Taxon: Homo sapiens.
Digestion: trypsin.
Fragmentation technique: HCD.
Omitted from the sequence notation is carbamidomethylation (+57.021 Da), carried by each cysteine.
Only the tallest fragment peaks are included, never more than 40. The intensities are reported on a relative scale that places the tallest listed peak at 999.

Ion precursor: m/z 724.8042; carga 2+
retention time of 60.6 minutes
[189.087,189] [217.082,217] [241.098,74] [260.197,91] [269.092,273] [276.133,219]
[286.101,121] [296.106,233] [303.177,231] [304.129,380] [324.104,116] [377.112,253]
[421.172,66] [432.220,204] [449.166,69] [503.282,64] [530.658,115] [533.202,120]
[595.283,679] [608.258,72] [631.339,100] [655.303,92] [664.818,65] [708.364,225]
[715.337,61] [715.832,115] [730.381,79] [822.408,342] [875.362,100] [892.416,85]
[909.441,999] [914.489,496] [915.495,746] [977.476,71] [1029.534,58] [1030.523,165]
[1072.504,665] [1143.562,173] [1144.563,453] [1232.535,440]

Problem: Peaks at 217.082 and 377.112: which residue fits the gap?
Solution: It works out to 160.030, which fits cysteine (C) with carbamidomethylation (residue mass 160.031).

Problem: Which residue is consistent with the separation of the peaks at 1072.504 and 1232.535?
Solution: Observed difference: 160.031. Matching residue: cysteine (C) with carbamidomethylation. Residue mass: 160.031.

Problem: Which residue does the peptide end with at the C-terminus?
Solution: Arginine [R].

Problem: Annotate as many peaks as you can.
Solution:
303.177 → y2
432.220 → y3
595.283 → y4
708.364 → y5
822.408 → y6
909.441 → y7
1072.504 → y8
1232.535 → y9
217.082 → b2
377.112 → b3
892.416 → y7-NH3
608.258 → y9-NH3(2+)
189.087 → a2
296.106 → CY-CO internal
324.104 → CY internal
421.172 → YEQ internal

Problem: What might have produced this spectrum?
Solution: SECYSNIYEQR - near certain, 99%

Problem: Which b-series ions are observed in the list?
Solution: b2 and b3.

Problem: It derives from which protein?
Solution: Zinc finger FYVE domain-containing protein 9 (ZFYVE9, O95405), residues 513 to 523.